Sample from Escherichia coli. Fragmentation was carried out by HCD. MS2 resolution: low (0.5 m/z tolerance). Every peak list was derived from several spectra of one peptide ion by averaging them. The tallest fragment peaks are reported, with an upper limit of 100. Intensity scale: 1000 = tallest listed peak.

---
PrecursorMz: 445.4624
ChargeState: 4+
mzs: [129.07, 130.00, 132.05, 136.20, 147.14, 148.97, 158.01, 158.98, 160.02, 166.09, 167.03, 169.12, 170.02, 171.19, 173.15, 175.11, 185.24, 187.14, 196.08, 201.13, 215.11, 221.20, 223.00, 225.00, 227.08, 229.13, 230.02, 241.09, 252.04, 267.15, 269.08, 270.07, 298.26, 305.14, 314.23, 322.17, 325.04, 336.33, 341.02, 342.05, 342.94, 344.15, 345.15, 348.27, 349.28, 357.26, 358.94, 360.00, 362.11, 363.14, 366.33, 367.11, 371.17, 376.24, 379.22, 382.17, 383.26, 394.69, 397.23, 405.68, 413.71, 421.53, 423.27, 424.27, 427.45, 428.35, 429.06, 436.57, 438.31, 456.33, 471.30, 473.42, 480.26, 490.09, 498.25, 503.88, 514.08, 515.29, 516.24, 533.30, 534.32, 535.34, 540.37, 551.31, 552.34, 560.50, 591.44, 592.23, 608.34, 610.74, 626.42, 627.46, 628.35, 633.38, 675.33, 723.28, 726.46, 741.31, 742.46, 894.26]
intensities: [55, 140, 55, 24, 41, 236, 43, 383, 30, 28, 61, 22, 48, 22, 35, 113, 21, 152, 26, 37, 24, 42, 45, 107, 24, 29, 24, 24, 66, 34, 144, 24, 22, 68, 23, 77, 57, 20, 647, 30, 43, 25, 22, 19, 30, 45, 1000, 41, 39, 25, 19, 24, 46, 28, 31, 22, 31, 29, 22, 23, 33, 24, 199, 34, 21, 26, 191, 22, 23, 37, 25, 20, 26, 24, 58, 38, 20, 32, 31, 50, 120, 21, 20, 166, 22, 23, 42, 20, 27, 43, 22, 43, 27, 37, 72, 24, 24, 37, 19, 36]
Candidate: MHNDKDLSTWQTFR (99%)
PTMs: none
Explained intensity: 22%
Organism: Escherichia coli
Identified fragments: 158.98: Imm-W, 175.11: y1, 269.08: b2, 322.17: y2, 423.27: y3, 424.27: y3+i, 498.25: b4, 533.30: y4-H2O, 534.32: y4-NH3, 535.34: y4-NH3+i, 551.31: y4, 552.34: y4+i, 741.31: b6, 742.46: b6+i